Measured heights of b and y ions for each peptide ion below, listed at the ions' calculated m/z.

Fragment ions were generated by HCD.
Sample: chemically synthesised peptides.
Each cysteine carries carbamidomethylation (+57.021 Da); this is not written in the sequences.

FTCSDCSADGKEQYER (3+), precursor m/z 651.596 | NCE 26
175.119 2 y1+
249.123 19 b2+
409.154 2 b3+
455.225 5 y7++
467.225 1 y3+
512.738 2 y8++
548.257 2 y9++
591.773 3 y10++
595.283 2 y4+
671.788 10 y11++
724.326 4 y5+
729.302 12 y12++
772.818 38 y13++
852.833 100 y14++
903.357 25 y15++
909.442 4 y7+
1024.469 2 y8+

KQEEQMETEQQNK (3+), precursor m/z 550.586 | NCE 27
147.113 3 y1+
261.156 12 y2+
322.156 20 b5++
374.185 15 y6++
386.203 4 b3+
389.214 12 y3+
452.197 11 b7++
502.721 6 b8++
504.227 4 y8++
515.246 17 b4+
517.273 24 y4+
643.305 72 b5+
646.315 34 y5+
747.363 100 y6+
774.345 44 b6+
876.406 34 y7+
903.388 25 b7+
1004.435 11 b8+
1007.446 10 y8+

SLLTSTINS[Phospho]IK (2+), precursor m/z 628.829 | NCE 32
147.113 16 y1+
201.123 100 b2+
260.197 6 y2+
314.207 19 b3+
415.255 9 b4+
541.238 8 y4+
654.322 9 y5+
755.370 20 y6+
842.402 71 y7+
943.450 92 y8+
1056.534 40 y9+

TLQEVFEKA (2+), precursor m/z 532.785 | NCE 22
215.139 48 b2+
218.150 13 y2+
343.198 10 b3+
347.193 6 y3+
425.719 36 y7++
472.240 7 b4+
482.261 8 y8++
488.261 9 b8++
494.261 18 y4+
571.309 10 b5+
593.329 12 y5+
718.377 5 b6+
722.372 30 y6+
847.420 9 b7+
850.430 100 y7+
963.515 2 y8+

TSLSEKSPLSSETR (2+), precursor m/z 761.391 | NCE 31
175.119 8 y1+
189.087 16 b2+
276.167 24 y2+
302.171 7 b3+
389.203 8 b4+
395.209 2 y7++
405.209 2 y3+
492.241 6 y4+
502.772 8 y9++
518.246 16 b5+
567.293 3 y10++
579.273 10 y5+
610.810 19 y11++
646.341 7 b6+
667.352 22 y12++
674.336 1 b13++
692.357 4 y6+
710.868 12 y13++
733.373 30 b7+
789.410 95 y7+
876.442 100 y8+
943.509 3 b9+
1004.537 41 y9+
1030.542 2 b10+
1133.580 17 y10+
1220.612 27 y11+
1246.616 3 b12+
1333.696 3 y12+
1347.664 1 b13+

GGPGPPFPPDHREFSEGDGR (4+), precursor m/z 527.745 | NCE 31
115.050 2 b2+
175.119 6 y1+
212.103 8 b3+
232.140 34 y2+
269.124 19 b4+
347.167 1 y3+
366.177 7 b5+
397.183 5 y10+++
404.189 13 y4+
463.230 6 b6+
467.876 7 y12+++
500.227 80 y13+++
526.741 2 y9++
533.231 2 y5+
549.250 2 y14+++
581.601 6 y15+++
595.271 100 y10++
610.298 9 b7+
613.952 48 y16+++
620.263 2 y6+
632.959 5 y17+++
652.784 15 y11++
665.310 2 y18+++
701.311 96 y12++
749.837 74 y13++
823.371 11 y14++
871.898 48 y15++

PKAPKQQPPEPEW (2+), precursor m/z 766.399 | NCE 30
205.097 8 y1+
226.155 47 b2+
297.192 37 b3+
334.140 7 y2+
431.193 100 y3+
438.259 3 b8++
486.785 2 b9++
522.340 3 b5+
551.306 16 b10++
560.235 2 y4+
599.833 7 b11++
618.306 3 y10++
653.825 4 y11++
657.288 8 y5+
664.354 37 b12++
717.872 5 y12++
754.341 96 y6+
778.457 58 b7+
875.510 6 b8+
882.399 2 y7+
972.562 2 b9+
1101.605 58 b10+
1138.553 2 y9+
1235.605 19 y10+
1306.643 14 y11+
1327.700 4 b12+

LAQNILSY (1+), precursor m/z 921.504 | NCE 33
182.081 2 y1+
185.128 12 b2+
269.113 6 y2+
313.187 34 b3+
427.230 100 b4+
540.314 70 b5+
609.324 6 y5+
653.398 11 b6+
740.430 3 b7+

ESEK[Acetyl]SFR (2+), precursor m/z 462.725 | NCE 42
175.119 50 y1+
217.082 4 b2+
290.166 3 y4++
322.187 28 y2+
409.219 100 y3+
579.325 41 y4+
708.367 19 y5+
795.400 10 y6+

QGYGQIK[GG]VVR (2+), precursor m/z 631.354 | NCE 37
175.119 59 y1+
186.087 33 b2+
274.187 23 y2+
349.151 22 b3+
373.256 38 y3+
406.172 18 b4+
428.772 3 y6++
457.283 3 y7++
615.394 88 y4+
728.478 72 y5+
856.536 31 y6+
913.558 100 y7+
1076.621 49 y8+
1133.643 29 y9+

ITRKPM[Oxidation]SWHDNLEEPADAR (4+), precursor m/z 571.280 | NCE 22
246.156 30 y2+
265.140 40 y5++
461.559 25 b11+++
499.254 25 b12+++
529.273 70 y5+
542.268 60 b13+++
577.300 5 b9++
585.282 100 b14+++
658.315 25 y6+
679.655 20 b17+++
691.835 5 b11++
748.377 5 b12++
787.358 15 y7+
812.899 15 b13++
877.420 25 b14++

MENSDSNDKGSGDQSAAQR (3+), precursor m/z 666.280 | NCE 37
175.119 25 y1+
261.090 35 b2+
303.178 8 y2+
374.215 23 y3+
375.133 6 b3+
445.252 24 y4+
532.284 36 y5+
552.773 20 y11++
610.287 6 y12++
660.342 47 y6+
710.824 18 y14++
768.338 9 y15++
775.369 6 y7+
811.854 10 y16++
832.391 27 y8+
868.875 12 y17++
919.423 25 y9+
933.396 7 y18++
976.444 100 y10+
1104.539 14 y11+
1219.566 8 y12+

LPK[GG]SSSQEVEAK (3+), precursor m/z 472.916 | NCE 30
147.113 25 y1+
211.144 8 b2+
218.150 68 y2+
223.634 3 y4++
227.145 1 b3++
270.661 2 b4++
314.177 4 b5++
347.193 32 y3+
352.185 4 y6++
357.693 6 b6++
395.701 2 y7++
421.722 4 b7++
446.261 64 y4+
453.282 11 b3+
486.243 6 b8++
540.314 9 b4+
575.304 100 y5+
600.299 2 b10++
603.802 12 y10++
627.346 19 b5+
652.328 90 y11++
703.362 25 y6+
714.378 19 b6+
790.394 8 y7+
842.437 10 b7+
877.426 7 y8+
964.458 10 y9+
971.479 7 b8+

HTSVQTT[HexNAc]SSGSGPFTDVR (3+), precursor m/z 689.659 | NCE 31
175.119 15 y1+
239.114 77 b2+
274.187 100 y2+
425.214 17 b4+
553.273 18 b5+
654.321 16 b6+
734.383 13 y6+
791.405 30 y7+
914.932 16 y16++
935.458 31 y9+
1022.490 26 y10+
1109.522 17 y11+